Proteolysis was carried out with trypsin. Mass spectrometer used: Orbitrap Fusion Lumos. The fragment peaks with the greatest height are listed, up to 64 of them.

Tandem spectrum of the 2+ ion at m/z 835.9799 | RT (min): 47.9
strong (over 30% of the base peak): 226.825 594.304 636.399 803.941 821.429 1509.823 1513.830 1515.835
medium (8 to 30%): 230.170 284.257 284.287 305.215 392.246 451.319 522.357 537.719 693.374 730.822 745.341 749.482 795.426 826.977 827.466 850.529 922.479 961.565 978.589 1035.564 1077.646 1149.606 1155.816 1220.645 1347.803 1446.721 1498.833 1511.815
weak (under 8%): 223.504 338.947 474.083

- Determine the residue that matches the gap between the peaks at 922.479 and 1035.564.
  A difference of 113.085 is observed; it matches leucine or isoleucine (L/I), residue mass 113.084.

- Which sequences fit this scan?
  [TMTpro]-SSDVQTLNAK[TMTpro]
Match probability: 99%

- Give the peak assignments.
  y1 = 451.319, y2 = 522.357, y3 = 636.399, y4 = 749.482, y5 = 850.529, y6 = 978.589, b1 = 392.246, b3 = 594.304, b4 = 693.374, b5 = 821.429, b6 = 922.479, b7 = 1035.564, b8 = 1149.606, b9 = 1220.645, y6-NH3 = 961.565, parent-H2O 2+ = 826.977, parent-NH3 2+ = 827.466, tag ion = 305.215

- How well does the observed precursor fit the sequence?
  Using the theoretical m/z of 835.9821, one obtains an error of -2.6 ppm.